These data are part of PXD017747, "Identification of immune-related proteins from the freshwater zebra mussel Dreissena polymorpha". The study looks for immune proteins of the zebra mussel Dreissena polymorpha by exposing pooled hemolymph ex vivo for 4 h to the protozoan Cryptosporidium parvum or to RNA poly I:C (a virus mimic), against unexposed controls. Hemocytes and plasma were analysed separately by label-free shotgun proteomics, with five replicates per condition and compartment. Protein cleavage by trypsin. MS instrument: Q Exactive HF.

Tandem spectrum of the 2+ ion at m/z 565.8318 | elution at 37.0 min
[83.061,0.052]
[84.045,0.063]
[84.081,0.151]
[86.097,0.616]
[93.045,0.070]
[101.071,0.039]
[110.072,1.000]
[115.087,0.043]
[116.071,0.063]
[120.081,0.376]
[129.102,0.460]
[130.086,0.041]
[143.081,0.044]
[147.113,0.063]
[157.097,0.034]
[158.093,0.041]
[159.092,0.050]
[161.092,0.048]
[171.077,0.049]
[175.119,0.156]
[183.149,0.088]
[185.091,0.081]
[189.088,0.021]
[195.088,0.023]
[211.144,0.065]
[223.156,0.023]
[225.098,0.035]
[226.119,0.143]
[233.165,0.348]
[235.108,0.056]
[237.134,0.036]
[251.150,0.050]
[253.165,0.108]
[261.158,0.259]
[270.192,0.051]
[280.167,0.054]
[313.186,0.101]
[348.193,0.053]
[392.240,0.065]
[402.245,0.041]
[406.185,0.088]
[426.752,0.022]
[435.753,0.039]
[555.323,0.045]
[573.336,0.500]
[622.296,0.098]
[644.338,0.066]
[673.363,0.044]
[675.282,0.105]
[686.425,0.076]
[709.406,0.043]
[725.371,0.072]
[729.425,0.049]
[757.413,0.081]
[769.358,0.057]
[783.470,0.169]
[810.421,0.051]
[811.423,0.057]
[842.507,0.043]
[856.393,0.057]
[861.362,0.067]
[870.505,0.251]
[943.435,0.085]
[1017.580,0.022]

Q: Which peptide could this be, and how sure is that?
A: IFSPLPSKGGK (high, 99%)

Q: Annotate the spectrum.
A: {"imm. L/I": 86.097, "y6": 573.336, "y1-H2O": 129.102, "imm. F": 120.081, "a2": 233.165, "b2": 261.158, "b8": 870.505, "y8": 783.470, "imm. K-NH3": 84.081, "internal-PSK": 313.186, "internal-PL-CO": 183.149, "internal-SP": 185.091, "y7": 686.425, "y8 2+": 392.240, "internal-PL": 211.144, "y1": 147.113, "internal-FS": 235.108, "b3": 348.193, "y6-H2O": 555.323, "y1-NH3": 130.086, "b8 2+": 435.753, "internal-SP-CO": 157.097, "y10": 1017.580, "b8-H2O 2+": 426.752}

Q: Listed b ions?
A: b2, b3 and b8.

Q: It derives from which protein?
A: Cystatin domain-containing protein (DPMN_051146, A0A9D4CI23), residues 74 to 84.

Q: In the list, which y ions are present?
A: y1, y6, y7, y8 and y10.

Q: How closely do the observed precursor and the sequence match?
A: The theoretical m/z is 565.8320, which gives an error of -0.4 ppm.